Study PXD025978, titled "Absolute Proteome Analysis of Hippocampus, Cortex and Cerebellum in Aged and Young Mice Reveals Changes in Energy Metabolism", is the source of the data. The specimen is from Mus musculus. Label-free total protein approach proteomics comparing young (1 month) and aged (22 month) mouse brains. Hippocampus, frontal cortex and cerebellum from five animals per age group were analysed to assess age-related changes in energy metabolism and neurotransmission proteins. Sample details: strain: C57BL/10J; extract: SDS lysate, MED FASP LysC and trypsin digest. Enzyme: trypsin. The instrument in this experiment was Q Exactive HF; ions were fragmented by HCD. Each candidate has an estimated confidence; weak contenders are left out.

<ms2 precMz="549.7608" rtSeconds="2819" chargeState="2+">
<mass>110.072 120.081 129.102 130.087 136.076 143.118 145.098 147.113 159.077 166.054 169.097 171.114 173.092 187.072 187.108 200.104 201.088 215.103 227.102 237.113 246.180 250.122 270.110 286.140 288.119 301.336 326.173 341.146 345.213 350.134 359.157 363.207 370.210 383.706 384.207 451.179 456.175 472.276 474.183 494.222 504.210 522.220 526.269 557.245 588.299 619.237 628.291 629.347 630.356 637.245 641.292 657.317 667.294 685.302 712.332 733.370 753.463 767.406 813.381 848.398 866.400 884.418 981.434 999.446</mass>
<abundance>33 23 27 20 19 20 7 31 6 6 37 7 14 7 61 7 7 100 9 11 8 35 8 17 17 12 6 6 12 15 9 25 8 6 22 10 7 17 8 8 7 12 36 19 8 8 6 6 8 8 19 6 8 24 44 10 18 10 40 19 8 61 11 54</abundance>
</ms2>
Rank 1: VDATADYICK (99%)
Mods: none
Formula: C47H75N11O17S
Share of listed intensity explained: 60%
From protein: ATP-citrate synthase (Acly, Q91V92)
Taxon: Mus musculus
Order taken from the database: none
Interpreted peaks: 129.102 y1-H2O, 130.087 y1-NH3, 136.076 imm. Y, 145.098 internal AT-CO, 147.113 y1, 159.077 internal DA-CO, 173.092 internal AT, 187.072 internal DA, 187.108 a2, 215.103 b2, 250.122 y2, 270.110 internal DAT-H2O, 286.140 b3, 288.119 internal DAT, 350.134 internal ADY, 359.157 internal DATA, 363.207 y3, 526.269 y4, 641.292 y5, 712.332 y6, 813.381 y7, 866.400 y8-H2O, 884.418 y8, 981.434 y9-H2O, 999.446 y9